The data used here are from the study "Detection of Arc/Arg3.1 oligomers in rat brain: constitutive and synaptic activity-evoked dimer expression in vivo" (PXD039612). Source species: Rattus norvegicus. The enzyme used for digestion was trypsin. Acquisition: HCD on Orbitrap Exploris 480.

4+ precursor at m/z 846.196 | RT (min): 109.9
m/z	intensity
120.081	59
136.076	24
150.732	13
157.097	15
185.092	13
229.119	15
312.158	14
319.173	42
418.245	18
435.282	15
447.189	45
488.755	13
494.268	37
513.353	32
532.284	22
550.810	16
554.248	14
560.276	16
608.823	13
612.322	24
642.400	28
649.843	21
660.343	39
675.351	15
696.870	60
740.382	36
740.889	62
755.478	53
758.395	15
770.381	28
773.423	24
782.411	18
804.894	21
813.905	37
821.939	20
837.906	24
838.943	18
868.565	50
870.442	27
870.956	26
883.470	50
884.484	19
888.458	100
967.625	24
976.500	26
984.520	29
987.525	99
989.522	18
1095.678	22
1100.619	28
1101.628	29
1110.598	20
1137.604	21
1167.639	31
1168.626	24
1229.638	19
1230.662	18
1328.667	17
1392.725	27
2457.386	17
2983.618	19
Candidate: RNELFLDVLESVNLLM(+15.99)SPQGQVLSAH(+57.02)VSGR 90%
Modified residues: oxidation on M16 and carbamidomethylation on H26; Molecular formula: C146H241N43O47S; Calculated mass: 3380.7511 Da; Precursor neutral mass: 3380.755 Da
Peak labels: immonium F = 120.08 | internal-SP-CO = 157.10 | internal-SP = 185.09 | internal-LD = 229.12 | y3 = 319.17 | y4 = 418.25 | b8^2 = 494.27 | b9^2 = 550.81 | y5 = 612.32 | b11-H2O^2 = 649.84 | b5 = 660.34 | y13^2 = 696.87 | y14^2 = 740.38 | y14^2+i = 740.89 | y7 = 770.38 | b6 = 773.42 | y15-H2O^2 = 804.89 | y15^2 = 813.91 | b14^2 = 821.94 | y16^2 = 870.44 | y8 = 883.47 | b7 = 888.46 | b8 = 987.53 | b9 = 1100.62 | b9+i = 1101.63 | y10 = 1110.60 | y11 = 1167.64 | b10 = 1229.64 | y13 = 1392.73